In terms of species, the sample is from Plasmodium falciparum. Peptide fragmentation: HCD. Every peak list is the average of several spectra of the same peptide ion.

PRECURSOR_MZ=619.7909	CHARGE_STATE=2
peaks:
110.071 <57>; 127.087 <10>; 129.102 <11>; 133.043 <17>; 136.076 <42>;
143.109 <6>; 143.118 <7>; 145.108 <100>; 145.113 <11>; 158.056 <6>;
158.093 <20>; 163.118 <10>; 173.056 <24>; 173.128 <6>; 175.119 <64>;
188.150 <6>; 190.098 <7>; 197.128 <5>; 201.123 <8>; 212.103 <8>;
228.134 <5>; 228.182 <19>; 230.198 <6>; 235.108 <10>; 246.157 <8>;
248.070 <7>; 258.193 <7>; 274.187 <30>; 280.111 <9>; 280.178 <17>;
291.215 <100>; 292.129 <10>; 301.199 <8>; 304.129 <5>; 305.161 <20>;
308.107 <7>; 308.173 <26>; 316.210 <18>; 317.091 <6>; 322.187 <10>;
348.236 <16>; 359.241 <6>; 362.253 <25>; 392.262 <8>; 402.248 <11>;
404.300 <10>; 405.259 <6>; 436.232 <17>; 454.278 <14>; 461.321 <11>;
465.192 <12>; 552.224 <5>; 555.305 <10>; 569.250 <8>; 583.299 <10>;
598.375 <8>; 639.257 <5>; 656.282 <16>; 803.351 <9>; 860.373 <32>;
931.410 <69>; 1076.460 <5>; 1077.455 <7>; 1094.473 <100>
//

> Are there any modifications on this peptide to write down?
Yes, as follows: an iTRAQ 4-plex tag on the N-terminus and carbamidomethylation on C7.

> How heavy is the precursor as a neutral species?
Evaluating 2 × (m/z − 1.00728) gives 1237.567 Da.

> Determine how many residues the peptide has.
Peptide length = 9 residues.

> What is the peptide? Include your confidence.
{"(itraq4)-YAGFSSC(cam)FR": "99%"}

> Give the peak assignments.
immonium C(cam) (133.043); immonium Y (136.076); cleaved tag (145.108); y1-NH3 (158.093); y1 (175.119); a1 (280.178); GFS internal (292.129); y2-NH3 (305.161); b1 (308.173); y2 (322.187); b3 (436.232); y3-NH3 (465.192); y4-NH3 (552.224); a4 (555.305); y4 (569.250); b4 (583.299); y5-NH3 (639.257); y5 (656.282); y6 (803.351); y7 (860.373); y8 (931.410)

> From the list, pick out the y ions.
y1, y2, y4, y5, y6, y7 and y8.